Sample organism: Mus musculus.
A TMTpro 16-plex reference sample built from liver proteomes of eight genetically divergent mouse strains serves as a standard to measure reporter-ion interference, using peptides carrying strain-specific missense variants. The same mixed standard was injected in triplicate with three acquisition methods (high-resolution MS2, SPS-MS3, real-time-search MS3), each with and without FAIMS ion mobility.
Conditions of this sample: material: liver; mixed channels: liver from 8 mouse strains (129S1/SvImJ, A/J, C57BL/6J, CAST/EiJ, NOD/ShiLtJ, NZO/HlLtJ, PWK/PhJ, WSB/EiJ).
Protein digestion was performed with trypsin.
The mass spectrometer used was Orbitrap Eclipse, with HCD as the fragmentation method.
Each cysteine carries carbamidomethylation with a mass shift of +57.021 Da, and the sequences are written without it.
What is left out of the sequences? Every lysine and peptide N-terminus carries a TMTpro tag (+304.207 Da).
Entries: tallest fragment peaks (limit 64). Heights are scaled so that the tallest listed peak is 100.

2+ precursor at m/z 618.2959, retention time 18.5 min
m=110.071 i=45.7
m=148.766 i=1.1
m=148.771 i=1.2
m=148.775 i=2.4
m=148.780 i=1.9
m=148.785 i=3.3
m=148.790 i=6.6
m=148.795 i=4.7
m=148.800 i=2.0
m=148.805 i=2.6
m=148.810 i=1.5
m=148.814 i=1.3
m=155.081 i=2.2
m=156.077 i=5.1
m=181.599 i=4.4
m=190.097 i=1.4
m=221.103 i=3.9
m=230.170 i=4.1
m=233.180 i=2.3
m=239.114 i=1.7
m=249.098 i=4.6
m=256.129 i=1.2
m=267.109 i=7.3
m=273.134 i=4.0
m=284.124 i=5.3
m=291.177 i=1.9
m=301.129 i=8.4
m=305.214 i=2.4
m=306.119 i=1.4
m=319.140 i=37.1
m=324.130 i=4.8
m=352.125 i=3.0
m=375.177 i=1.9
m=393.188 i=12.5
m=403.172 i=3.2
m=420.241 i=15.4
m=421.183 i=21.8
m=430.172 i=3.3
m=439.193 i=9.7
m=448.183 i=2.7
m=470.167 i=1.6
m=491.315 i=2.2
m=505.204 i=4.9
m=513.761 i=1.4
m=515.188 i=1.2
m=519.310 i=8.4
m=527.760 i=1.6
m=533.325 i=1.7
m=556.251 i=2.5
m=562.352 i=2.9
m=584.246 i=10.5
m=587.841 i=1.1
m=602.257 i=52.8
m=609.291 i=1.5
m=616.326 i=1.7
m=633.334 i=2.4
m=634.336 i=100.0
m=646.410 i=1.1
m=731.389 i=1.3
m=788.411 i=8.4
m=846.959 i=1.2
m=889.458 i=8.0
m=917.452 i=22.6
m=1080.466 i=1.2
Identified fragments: [(319.14, "y(2) +HY"), (448.18, "y(3) +E"), (505.20, "y(4) +G"), (602.26, "y(5) +P"), (420.24, "b(1) +D"), (519.31, "b(2) +V"), (634.34, "b(3) +D"), (731.39, "b(4) +P"), (788.41, "b(5) +G"), (917.45, "b(6) +E"), (527.76, "b(7)++ +H"), (301.13, "y(2)-H2O"), (430.17, "y(3)-H2O"), (584.25, "y(5)-H2O"), (616.33, "b(3)-H2O"), (491.32, "a(2)"), (889.46, "a(6)"), (609.29, "precursor-H2O++"), (155.08, "internal PG"), (239.11, "internal EH-CO"), (249.10, "internal EH-H2O"), (267.11, "internal EH"), (284.12, "internal PGE"), (306.12, "internal GEH-H2O"), (324.13, "internal GEH"), (421.18, "internal PGEH"), (110.07, "Imm-H"), (305.21, "cleaved tag")]
Assignment: DVDPGEHY (firm)
PTMs: only the fixed ones; Elemental formula: C48[13C]7H79N11[15N]2O19; Intensity explained: 79%; Taxon: Mus musculus; Measured neutral mass: 1234.577 Da; Peptide ends: one end was not made by the enzyme; Stretches of unproven order: none